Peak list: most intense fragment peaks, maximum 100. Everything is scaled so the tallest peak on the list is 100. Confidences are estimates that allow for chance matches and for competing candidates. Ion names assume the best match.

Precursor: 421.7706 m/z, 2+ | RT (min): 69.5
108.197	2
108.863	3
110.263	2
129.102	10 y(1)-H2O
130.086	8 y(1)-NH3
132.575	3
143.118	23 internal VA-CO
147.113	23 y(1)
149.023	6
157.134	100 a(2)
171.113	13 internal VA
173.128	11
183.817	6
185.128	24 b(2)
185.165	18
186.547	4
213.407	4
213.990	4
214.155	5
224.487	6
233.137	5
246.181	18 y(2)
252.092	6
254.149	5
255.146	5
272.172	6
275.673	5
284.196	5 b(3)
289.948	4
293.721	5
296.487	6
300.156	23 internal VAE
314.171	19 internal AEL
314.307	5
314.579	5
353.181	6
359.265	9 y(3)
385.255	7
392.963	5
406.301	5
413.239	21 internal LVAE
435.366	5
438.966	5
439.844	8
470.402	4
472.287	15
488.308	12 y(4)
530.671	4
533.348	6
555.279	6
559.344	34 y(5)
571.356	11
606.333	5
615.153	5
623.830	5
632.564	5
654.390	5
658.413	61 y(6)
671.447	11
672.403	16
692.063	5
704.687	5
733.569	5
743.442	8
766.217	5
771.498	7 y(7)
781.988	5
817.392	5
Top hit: ALVAELVK (confident)
Modified residues: none
Bonds covered: 7 of 7
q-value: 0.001
Protein match: Survival protein SurE-like phosphatase/nucleotidase domain-containing protein (CHLRE_10g436500v5, A8IGE2)
Position in protein: 21-28
Order not shown by the fragments: none

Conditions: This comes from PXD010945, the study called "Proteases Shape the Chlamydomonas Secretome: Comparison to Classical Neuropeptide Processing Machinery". The sample originates from Chlamydomonas reinhardtii. Conditions of this sample: material: soluble secretome of mating gametes; extract: SDS-PAGE gel slice, tryptic digest. The protein sample was treated with trypsin for digestion. Data acquired on Orbitrap Fusion.